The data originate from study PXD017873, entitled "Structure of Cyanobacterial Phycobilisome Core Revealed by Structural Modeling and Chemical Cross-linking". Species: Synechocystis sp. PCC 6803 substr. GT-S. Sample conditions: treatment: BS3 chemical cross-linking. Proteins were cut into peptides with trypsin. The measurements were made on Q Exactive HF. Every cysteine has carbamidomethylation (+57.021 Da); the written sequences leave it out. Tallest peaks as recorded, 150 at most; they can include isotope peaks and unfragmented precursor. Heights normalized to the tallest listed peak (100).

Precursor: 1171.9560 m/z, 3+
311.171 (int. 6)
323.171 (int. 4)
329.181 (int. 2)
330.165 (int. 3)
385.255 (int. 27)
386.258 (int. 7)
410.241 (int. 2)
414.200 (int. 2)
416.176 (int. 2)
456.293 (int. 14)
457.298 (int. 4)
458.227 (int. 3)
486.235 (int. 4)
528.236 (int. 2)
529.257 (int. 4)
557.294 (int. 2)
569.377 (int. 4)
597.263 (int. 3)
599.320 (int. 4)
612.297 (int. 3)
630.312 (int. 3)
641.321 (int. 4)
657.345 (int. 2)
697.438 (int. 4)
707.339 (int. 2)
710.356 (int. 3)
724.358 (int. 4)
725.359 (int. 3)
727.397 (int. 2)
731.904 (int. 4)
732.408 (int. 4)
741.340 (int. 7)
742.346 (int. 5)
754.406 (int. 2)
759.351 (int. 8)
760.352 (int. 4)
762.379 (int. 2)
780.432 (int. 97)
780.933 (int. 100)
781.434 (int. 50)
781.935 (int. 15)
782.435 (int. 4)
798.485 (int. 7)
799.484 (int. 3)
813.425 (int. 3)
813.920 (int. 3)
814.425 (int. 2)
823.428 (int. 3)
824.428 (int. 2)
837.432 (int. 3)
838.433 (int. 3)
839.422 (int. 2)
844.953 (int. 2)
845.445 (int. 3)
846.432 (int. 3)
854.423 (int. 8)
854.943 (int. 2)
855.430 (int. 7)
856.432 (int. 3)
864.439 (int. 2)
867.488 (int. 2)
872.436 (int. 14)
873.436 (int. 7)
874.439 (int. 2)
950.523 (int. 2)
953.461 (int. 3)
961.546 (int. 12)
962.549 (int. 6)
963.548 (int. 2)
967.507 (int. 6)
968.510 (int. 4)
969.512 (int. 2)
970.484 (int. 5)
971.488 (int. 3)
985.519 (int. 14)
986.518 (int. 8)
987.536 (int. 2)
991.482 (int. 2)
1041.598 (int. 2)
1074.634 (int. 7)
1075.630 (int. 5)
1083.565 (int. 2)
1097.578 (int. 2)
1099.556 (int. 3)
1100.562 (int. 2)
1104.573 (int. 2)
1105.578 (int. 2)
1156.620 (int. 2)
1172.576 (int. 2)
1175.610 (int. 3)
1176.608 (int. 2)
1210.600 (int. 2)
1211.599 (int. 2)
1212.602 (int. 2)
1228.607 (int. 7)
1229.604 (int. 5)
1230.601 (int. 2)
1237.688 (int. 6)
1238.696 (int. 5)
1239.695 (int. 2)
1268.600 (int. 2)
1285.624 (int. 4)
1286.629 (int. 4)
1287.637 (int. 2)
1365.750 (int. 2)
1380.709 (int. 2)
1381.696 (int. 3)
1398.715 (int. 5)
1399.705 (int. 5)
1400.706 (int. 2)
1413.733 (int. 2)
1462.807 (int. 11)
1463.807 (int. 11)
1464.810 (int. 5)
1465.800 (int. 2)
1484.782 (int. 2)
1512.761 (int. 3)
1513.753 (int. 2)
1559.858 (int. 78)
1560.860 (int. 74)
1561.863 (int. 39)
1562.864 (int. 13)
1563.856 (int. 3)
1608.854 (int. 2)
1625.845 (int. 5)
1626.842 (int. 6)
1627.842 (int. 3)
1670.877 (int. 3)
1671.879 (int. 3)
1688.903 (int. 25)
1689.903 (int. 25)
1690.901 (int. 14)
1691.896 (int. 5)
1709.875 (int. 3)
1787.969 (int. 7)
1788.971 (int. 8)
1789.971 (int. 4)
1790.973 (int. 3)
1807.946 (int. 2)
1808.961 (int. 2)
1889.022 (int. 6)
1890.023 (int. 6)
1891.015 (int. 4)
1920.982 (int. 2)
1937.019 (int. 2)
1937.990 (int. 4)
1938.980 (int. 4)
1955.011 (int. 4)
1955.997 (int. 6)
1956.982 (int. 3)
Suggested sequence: LSQEATELINEGINLTVEPPQYLYTQLAPLR [0.99]
PTMs: none; Molecular formula: C158H253N39O51; Monoisotopic mass: 3512.8403 Da; Precursor mass error: +1.7 ppm; Explained intensity: 88%; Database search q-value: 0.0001; Protein match: Slr1258 protein (slr1258, P73798); Protein positions: 148-178; Measured neutral mass: 3512.846 Da; Order taken from the database: L1-Q3, P29-R31
Peak assignments: y3+ +PLR at 385.255, y4+ +A at 456.293, y5+ +L at 569.377, y6+ +Q at 697.438, y7+ +T at 798.485, y8+ +Y at 961.546, y9+ +L at 1074.634, y10+ +Y at 1237.688, y11+ +Q at 1365.750, y12+ +P at 1462.807, y12++ at 731.904, y13+ +P at 1559.858, y13++ at 780.432, y14+ +E at 1688.903, y14++ at 844.953, y15+ +V at 1787.969, y16+ +T at 1889.022, b3+ +LSQ at 329.181, b4+ +E at 458.227, b5+ +A at 529.257, b6+ +T at 630.312, b7+ +E at 759.351, b8+ +L at 872.436, b9+ +I at 985.519, b10+ +N at 1099.556, b11+ +E at 1228.607, b12+ +G at 1285.624, b13+ +I at 1398.715, b14+ +N at 1512.761, b15+ +L at 1625.845, b18+ +TVE at 1955.011, y14-H2O+ at 1670.877, y26-NH3++ at 1484.782, b3-H2O+ at 311.171, b6-H2O+ at 612.297, b7-H2O+ at 741.340, b8-H2O+ at 854.423, b9-H2O+ at 967.507, b11-H2O+ at 1210.600, b12-NH3+ at 1268.600, b13-H2O+ at 1380.709, b13-NH3+ at 1381.696, b16-NH3+ at 1709.875, b17-H2O+ at 1807.946, b18-NH3+ at 1937.990, internal PPQ at 323.171, internal TVE at 330.165, internal QLAP at 410.241, internal INEG at 414.200, internal SQEA at 416.176, internal PPQY at 486.235, internal PPQYL at 599.320, internal PPQYLY at 762.379, y3+ M+1 at 386.258, y4+ M+1 at 457.298, y12++ M+1 at 732.408, b7-H2O+ M+1 at 742.346, b7+ M+1 at 760.352, y13++ M+1 at 780.933, y13++ M+2 at 781.434, y13++ M+3 at 781.935, y7+ M+1 at 799.484, b8-H2O+ M+1 at 855.430, b8-H2O+ M+2 at 856.432, b8+ M+1 at 873.436, b8+ M+2 at 874.439, y8+ M+1 at 962.549, y8+ M+2 at 963.548, b9-H2O+ M+1 at 968.510, b9-H2O+ M+2 at 969.512, b9+ M+1 at 986.518, y9+ M+1 at 1075.630, b10+ M+1 at 1100.562, b11-H2O+ M+1 at 1211.599, b11-H2O+ M+2 at 1212.602, b11+ M+1 at 1229.604, b11+ M+2 at 1230.601, y10+ M+1 at 1238.696, y10+ M+2 at 1239.695, b12+ M+1 at 1286.629, b12+ M+2 at 1287.637, y12+ M+1 at 1463.807, y12+ M+2 at 1464.810, b14+ M+1 at 1513.753, y13+ M+1 at 1560.860, y13+ M+2 at 1561.863, y13+ M+3 at 1562.864, b15+ M+1 at 1626.842, b15+ M+2 at 1627.842, y14-H2O+ M+1 at 1671.879, y14+ M+1 at 1689.903, y14+ M+2 at 1690.901, y14+ M+3 at 1691.896, y15+ M+1 at 1788.971, y15+ M+2 at 1789.971, y15+ M+3 at 1790.973, b17-H2O+ M+1 at 1808.961, y16+ M+1 at 1890.023, y16+ M+2 at 1891.015, b18-NH3+ M+1 at 1938.980